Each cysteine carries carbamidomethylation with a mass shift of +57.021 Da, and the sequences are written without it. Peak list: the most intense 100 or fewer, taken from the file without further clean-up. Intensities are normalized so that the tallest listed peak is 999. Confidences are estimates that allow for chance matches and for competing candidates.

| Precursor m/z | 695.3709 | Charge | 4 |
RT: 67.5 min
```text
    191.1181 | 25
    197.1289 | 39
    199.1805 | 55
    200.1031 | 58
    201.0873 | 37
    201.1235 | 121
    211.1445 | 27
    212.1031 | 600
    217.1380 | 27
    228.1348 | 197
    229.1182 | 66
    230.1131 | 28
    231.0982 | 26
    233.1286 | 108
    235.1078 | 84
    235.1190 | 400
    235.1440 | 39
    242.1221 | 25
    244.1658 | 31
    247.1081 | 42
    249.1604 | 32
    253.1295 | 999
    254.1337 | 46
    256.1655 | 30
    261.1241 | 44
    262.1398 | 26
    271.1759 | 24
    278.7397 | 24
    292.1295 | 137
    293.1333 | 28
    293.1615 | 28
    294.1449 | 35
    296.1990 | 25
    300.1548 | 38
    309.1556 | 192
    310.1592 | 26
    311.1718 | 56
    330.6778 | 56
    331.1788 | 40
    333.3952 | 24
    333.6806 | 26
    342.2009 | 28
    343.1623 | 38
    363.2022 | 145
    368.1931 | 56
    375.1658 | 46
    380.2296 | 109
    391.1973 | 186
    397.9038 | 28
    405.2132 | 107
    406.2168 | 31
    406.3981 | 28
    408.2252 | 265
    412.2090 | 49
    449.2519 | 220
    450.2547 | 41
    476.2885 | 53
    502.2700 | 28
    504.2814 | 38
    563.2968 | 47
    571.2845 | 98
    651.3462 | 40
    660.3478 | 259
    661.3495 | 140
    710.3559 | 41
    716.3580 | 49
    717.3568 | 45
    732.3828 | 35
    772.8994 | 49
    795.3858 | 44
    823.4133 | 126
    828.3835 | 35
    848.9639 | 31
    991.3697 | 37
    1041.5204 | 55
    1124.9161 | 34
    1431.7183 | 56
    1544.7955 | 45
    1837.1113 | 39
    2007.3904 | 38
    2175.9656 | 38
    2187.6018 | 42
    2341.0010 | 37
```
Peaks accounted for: 200.1031: int. AAG, 228.1348: b3, 235.1190: y2-H2O, 253.1295: y2, 254.1337: y2 iso1, 256.1655: int. IAA, 292.1295: int. GAY, 293.1333: int. GAY iso1, 309.1556: int. PNP, 310.1592: int. PNP iso1, 311.1718: int. NPV, 330.6778: y6++, 331.1788: y6++ iso1, 363.2022: a4, 375.1658: int. YPN, 391.1973: b4, 405.2132: int. GAYL, 406.2168: int. GAYL iso1, 408.2252: int. PNPV, 412.2090: y7++, 449.2519: y4, 450.2547: y4 iso1, 476.2885: a5, 504.2814: b5, 563.2968: y5, 651.3462: b6, 660.3478: y6, 661.3495: y6 iso1, 716.3580: b14++, 772.8994: b15++, 823.4133: y7, 1431.7183: b14, 1544.7955: b15
Putative peptide: VGAYLFVDMAHVAGLIAAGVYPNPVPH
Estimated probability: 0.90
Molecular formula: C131H196N32O33S | Error: +6.5 ppm | Intensity explained: 61% | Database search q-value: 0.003 | Protein: Serine hydroxymethyltransferase (glyA, A0ABD4QW97) | Residues: 193-219 | Species: Vibrio anguillarum | Neutral mass: 2777.454 Da | Peptide ends: one end was not made by the enzyme | Order taken from the database: V1-A3, V7-G14, I16-V20, P24-V25, P26-H27

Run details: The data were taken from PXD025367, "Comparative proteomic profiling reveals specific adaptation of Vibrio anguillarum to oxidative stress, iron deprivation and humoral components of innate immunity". Sample organism: Vibrio anguillarum. The study examines how the fish pathogen Vibrio anguillarum adapts its proteome to conditions mimicking vibriosis: growth phase, oxidative stress, iron limitation and exposure to salmon serum (complement). Cell pellets and secretomes were profiled by label-free proteomics. The enzyme used for digestion was trypsin. The mass spectrometer used was Q Exactive, with HCD as the fragmentation method.